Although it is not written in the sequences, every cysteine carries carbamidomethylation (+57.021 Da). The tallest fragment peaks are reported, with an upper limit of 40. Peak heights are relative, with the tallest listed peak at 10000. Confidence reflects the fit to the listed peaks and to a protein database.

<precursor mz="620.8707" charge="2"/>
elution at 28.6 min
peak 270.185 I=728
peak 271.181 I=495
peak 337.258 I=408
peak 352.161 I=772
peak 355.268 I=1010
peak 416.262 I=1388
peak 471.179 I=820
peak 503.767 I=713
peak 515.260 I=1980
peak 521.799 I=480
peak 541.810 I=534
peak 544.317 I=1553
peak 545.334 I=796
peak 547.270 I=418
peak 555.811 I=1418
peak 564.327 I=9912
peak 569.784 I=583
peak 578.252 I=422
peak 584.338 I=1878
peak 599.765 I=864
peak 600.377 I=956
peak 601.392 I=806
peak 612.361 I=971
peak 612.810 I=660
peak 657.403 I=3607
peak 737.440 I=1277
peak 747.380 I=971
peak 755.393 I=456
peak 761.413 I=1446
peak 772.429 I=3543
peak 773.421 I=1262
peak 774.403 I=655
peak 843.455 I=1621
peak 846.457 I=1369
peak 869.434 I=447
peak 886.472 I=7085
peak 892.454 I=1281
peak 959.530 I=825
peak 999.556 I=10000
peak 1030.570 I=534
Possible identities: {"IKLNDLQGALR": "99%"}
Mods: none; Theoretical neutral mass: 1239.7299 Da; Explained intensity: 64%; Bonds covered: 7 of 10; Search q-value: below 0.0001; Measured neutral mass: 1239.727 Da
Annotated peaks:
337.258: b3-H2O+
355.268: b3+
416.262: y4+
544.317: y5+
555.811: y10-NH3++
564.327: y10++
584.338: b5+
612.361: precursor-NH3++
657.403: y6+
772.429: y7+
886.472: y8+
999.556: y9+

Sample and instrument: Sample from Flavobacterium sp. F52. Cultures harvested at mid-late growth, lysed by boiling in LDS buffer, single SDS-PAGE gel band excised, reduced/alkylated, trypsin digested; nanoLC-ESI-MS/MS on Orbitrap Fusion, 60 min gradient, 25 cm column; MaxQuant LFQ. Conditions of this sample: strain: DSM2064 (UW101); material: whole cells; medium: minimal A medium with glucose. The proteins had been digested by trypsin. The spectra were recorded on Orbitrap Fusion.